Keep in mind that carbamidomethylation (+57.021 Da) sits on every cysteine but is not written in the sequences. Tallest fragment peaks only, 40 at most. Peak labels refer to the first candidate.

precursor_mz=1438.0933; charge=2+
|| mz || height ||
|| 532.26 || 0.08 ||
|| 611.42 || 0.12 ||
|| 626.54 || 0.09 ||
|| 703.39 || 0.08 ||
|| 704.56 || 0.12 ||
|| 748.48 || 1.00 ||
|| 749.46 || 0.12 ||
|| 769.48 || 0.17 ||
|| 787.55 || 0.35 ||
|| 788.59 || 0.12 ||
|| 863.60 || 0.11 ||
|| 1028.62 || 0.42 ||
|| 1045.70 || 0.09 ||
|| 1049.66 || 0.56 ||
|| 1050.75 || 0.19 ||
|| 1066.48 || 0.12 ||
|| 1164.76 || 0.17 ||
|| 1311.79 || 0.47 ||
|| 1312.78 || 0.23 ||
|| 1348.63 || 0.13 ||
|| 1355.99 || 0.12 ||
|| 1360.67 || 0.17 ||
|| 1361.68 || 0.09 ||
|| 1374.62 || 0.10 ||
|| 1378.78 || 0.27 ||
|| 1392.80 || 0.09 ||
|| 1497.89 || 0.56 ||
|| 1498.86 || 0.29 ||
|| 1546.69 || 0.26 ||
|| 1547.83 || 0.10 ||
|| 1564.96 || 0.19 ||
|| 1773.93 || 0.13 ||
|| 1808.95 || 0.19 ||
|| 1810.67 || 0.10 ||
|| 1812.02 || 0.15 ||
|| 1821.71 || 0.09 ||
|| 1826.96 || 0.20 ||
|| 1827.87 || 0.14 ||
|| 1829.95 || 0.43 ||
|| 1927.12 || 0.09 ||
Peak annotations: y_5 (611.42); y_6 (748.48); y_7 (863.60); y_8 (1049.66); y_9 (1164.76); y_10 (1311.79); y_12 (1497.89); y_15 (1829.95); b_7 (787.55); b_13 (1378.78); b_15 (1564.96); b_17 (1826.96); y_15-H2O (1812.02); b_7-H2O (769.48); b_10-H2O (1028.62); b_13-H2O (1360.67); b_17-H2O (1808.95); y_6 isotope (749.46); b_7 isotope (788.59); y_8 isotope (1050.75); y_10 isotope (1312.78); b_13-H2O isotope (1361.68); y_12 isotope (1498.86); b_17 isotope (1827.87)
Interpretation: EVVKSEDGSDCGDADFDWDHTFSTR, 90%
PTMs: only the fixed ones; Chemical formula: C120H171N33O48S; Calculated mass: 2874.1675 Da; Precursor neutral mass: 2874.172 Da; Order not shown by the fragments: E1-D7, G8-D10, C11-D13, A14-D15, T21-R25

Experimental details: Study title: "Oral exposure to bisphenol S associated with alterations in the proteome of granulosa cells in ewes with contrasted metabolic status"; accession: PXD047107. The sample was taken from Ovis aries. The protease here was trypsin. The experiment used LTQ Orbitrap Velos as its mass spectrometer. Fragment masses are of low resolution, good to about 0.5 m/z.